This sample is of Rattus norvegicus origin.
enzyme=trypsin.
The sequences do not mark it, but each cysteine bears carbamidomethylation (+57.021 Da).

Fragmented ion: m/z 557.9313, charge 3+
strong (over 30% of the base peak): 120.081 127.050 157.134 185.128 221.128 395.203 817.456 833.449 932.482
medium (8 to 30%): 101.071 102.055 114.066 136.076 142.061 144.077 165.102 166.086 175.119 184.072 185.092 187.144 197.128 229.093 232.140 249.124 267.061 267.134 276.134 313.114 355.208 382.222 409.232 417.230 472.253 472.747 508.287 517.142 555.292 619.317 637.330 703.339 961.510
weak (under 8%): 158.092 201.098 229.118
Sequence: NNGETFQLMELYGR (confidence 0.90)
Calculated monoisotopic mass: 1670.7723 Da
Precursor error: -0.1 ppm
Intensity explained: 27%
Bonds covered: 6 of 13
Species: Rattus norvegicus
Neutral mass: 1670.772 Da
Peptide ends: one end was not made by the enzyme
Order taken from the database: G3-M9
Matched peaks:
* 101.07 = imm(Q)
* 102.06 = imm(E)
* 120.08 = imm(F)
* 136.08 = imm(Y)
* 158.09 = y_1-NH3
* 175.12 = y_1
* 201.10 = a_2
* 229.09 = b_2
* 232.14 = y_2
* 395.20 = y_3
* 508.29 = y_4
* 619.32 = y_5-H2O
* 637.33 = y_5